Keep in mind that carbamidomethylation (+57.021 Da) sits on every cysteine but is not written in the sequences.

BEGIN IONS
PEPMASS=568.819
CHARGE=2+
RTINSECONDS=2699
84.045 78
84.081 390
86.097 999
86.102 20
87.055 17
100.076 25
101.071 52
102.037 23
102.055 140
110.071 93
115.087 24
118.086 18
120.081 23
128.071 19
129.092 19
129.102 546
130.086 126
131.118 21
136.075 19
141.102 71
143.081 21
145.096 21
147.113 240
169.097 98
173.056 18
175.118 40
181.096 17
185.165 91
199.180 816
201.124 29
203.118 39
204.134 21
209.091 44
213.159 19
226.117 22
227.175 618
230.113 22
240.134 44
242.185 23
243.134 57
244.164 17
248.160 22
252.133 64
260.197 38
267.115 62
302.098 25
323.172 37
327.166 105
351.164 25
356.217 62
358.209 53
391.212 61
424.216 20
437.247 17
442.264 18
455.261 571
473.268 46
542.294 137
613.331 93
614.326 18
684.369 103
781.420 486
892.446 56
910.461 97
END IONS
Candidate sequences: {"LLEPAASPPNK": "firm, 99%"}
Modifications: none
Molecular formula: C51H85N13O16
Monoisotopic mass: 1135.6237 Da
Protein match: Ragulator complex protein LAMTOR1 (LAMTOR1, H0ZTN6)
Species: Taeniopygia guttata
Neutral mass: 1135.623 Da
Order not fixed by the main ion series: P9-N10
Fragment ions: [(84.045, "imm E-H2O"), (84.081, "imm K-NH3"), (86.097, "imm L/I"), (87.055, "imm N"), (102.055, "imm E"), (115.087, "int AA-CO"), (129.102, "y1-H2O"), (130.086, "y1-NH3"), (141.102, "int PA-CO"), (143.081, "int AA"), (147.113, "y1"), (169.097, "int PA"), (199.180, "a2"), (227.175, "b2"), (230.113, "int AAS"), (240.134, "int PAA"), (243.134, "int LE"), (327.166, "int PAAS"), (356.217, "b3"), (358.209, "y3"), (391.212, "y8++"), (424.216, "int PAASP"), (455.261, "y4"), (542.294, "y5"), (613.331, "y6"), (684.369, "y7"), (781.420, "y8"), (892.446, "y9-H2O"), (910.461, "y9")]

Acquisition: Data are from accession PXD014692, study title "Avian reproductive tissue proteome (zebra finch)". This one is from Taeniopygia guttata. Experimental condition: run type: fraction series; extract: RIPA buffer protein extract, SDS-PAGE in-gel tryptic digest. Proteins were subjected to digestion with trypsin. Instrument = Q Exactive; fragmentation = HCD.